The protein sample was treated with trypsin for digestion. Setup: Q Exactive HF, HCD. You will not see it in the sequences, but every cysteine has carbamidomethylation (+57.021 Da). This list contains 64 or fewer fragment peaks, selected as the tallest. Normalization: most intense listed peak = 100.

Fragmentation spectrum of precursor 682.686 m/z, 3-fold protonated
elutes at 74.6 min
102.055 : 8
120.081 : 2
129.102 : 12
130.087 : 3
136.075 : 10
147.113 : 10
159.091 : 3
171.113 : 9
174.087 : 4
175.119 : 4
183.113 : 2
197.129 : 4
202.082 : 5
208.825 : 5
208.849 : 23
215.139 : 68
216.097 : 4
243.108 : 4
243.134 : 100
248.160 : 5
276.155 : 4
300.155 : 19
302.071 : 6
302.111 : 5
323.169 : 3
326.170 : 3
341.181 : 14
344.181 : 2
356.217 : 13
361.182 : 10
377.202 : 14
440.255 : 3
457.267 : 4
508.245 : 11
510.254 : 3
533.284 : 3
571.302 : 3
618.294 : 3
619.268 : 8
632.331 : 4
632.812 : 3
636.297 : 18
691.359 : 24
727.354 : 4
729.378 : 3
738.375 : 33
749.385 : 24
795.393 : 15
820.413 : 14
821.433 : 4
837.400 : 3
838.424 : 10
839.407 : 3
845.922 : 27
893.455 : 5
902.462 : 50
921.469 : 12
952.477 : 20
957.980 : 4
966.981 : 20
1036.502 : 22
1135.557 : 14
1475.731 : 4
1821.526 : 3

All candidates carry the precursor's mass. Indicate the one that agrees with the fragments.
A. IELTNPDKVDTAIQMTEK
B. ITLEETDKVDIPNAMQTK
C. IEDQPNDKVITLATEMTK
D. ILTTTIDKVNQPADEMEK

Answer: A, IELTNPDKVDTAIQMTEK. Matched b and y ion counts: 21 for A, 7 for B, 6 for C and 3 for D.

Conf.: very high
Fragment annotation: b2 at 243.134; a2 at 215.139; y16^2 at 902.462; y13^2 at 738.375; y15^2 at 845.922; y6 at 749.385; y9 at 1036.502; y17^2 at 966.981; y5 at 636.297; y14^2 at 795.393; y10 at 1135.557; y7 at 820.413; y3 at 377.202; internal PDK at 341.181; b3 at 356.217; y1-H2O at 129.102; y8 at 921.469; y4 at 508.245; y1 at 147.113; E immonium at 102.055; y5-NH3 at 619.268; b8-H2O at 893.455; internal TN at 216.097; y13 at 1475.731; y17-H2O^2 at 957.980; y11^2 at 632.331; y2 at 276.155; b4 at 457.267; y13-H2O^2 at 729.378; y5-H2O at 618.294; y15-NH3^2 at 837.400; b5 at 571.302; y1-NH3 at 130.087; internal ELT-H2O at 326.170; internal ELT at 344.181